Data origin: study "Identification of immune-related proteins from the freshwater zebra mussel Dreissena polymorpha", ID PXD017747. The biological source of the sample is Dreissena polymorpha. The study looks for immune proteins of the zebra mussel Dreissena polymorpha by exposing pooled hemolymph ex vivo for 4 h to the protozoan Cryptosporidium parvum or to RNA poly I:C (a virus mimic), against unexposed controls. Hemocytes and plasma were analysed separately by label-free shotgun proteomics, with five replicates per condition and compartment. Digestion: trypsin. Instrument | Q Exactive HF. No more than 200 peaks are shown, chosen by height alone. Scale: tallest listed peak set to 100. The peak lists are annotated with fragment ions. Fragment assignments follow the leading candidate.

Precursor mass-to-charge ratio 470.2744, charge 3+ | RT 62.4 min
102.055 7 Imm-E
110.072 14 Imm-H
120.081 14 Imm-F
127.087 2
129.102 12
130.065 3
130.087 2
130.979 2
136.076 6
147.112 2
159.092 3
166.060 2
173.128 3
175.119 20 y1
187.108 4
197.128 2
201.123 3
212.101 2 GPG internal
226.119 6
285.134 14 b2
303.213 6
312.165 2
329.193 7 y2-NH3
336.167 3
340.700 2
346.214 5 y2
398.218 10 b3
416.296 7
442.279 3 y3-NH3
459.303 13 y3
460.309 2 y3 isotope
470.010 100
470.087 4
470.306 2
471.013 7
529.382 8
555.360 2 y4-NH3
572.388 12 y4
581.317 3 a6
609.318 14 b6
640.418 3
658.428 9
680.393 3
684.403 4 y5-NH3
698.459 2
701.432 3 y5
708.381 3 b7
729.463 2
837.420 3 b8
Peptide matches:
1. FHLGPGVELLK(+43.01)R | good, 90%
Mods: carbamylation on K11 | Share of listed intensity explained: 42% | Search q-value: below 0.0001 | Protein match: SLIT-ROBO Rho GTPase activating protein (DPMN_005057, A0A9D4MSH6) | Position in protein: 265-276 | Taxon: Dreissena polymorpha | Precursor neutral mass: 1407.801 Da